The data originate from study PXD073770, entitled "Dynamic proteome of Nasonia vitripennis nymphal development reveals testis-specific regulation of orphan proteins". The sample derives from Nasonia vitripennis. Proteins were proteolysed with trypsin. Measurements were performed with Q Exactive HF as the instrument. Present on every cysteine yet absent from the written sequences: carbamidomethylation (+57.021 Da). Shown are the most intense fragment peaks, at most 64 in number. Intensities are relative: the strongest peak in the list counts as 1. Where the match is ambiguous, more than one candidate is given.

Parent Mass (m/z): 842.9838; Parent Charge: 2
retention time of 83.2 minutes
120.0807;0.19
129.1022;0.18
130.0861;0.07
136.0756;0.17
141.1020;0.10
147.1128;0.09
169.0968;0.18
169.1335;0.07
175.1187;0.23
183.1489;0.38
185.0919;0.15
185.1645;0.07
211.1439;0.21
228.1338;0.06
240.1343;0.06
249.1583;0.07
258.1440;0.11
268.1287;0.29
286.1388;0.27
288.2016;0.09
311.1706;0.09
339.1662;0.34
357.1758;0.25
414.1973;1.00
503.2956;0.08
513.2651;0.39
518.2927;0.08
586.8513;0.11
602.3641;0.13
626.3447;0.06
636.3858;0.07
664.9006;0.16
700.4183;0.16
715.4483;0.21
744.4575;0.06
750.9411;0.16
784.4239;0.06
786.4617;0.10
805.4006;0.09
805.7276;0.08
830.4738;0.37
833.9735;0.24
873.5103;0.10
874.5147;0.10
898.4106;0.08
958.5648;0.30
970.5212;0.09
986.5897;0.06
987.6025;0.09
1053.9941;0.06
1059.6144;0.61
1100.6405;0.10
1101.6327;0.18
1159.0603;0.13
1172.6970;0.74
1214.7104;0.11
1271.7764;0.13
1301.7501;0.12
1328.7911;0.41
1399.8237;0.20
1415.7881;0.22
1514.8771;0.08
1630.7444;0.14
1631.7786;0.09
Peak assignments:
175.1187  y1 +R
288.2016  y2 +L
503.2956  y4 +SQ
602.3641  y5 +V
715.4483  y6 +I
830.4738  y7 +D
958.5648  y8 +K
1059.6144  y9 +T
1172.6970  y10 +L
586.8513  y10^2
1271.7764  y11 +V
636.3858  y11^2
1328.7911  y12 +G
664.9006  y12^2
1399.8237  y13 +A
700.4183  y13^2
750.9411  y14^2 +T
786.4617  y15^2 +A
185.0919  b2 +(+42.01)-AA
286.1388  b3 +T
357.1758  b4 +A
414.1973  b5 +G
513.2651  b6 +V
626.3447  b7 +L
970.5212  b10 +TKD
268.1287  b3-H2O
339.1662  b4-H2O
258.1440  a3
833.9735  prec-H2O^2
228.1338  int. AGV
Candidates:
- (+42.01)-AATAGVLTKDIVSQLR (99%)
PTMs: acetylation on the N-terminus | Formula: C73H129N21O24 | Monoisotopic mass: 1683.9519 Da | Intensity explained: 65% | Bonds covered: 14 of 15 | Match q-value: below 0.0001 | Taxon: Nasonia vitripennis